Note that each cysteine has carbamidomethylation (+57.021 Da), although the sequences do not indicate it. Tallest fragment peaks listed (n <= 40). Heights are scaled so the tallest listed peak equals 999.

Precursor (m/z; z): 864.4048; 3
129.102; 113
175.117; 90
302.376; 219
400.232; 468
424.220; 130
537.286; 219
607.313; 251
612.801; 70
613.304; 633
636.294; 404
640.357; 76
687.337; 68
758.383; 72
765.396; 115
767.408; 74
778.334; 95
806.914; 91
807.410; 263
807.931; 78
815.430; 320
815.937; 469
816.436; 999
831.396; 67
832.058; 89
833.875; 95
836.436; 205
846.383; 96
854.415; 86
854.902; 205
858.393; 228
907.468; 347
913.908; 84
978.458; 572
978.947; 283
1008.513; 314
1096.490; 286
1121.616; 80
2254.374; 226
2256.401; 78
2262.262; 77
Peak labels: 175.117 y_1; 400.232 y_4; 537.286 y_5; 765.396 y_7; 836.436 y_8; 907.468 y_9; 1008.513 y_10; 1121.616 y_11; 978.458 y_18++; 832.058 y_23+++; 424.220 b_4; 636.294 b_6; 913.908 b_17++; 1096.490 b_20++; 833.875 b_15-H2O++; 858.393 prec-H2O+++
Putative IDs:
  PPTQPDPKDSCSCLTAAEVHPAGR | 90%
Precursor mass error: +0.8 ppm
Explained intensity: 43%
Protein match: Tyrosine-protein kinase receptor UFO (AXL, P30530)
Position in protein: 842-865
Taxon: Homo sapiens
Observed mass: 2590.193 Da
Residues whose order the peaks leave open: P2-Q4, P5-D6, P7-C13, E18-V19, P21-G23

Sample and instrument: Organism of origin: Homo sapiens. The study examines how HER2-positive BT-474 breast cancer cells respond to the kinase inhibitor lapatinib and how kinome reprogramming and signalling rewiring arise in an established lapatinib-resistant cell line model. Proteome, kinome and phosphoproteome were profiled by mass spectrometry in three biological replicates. Experimental condition: material: cultured breast cancer cells. MS/MS fragmentation: HCD.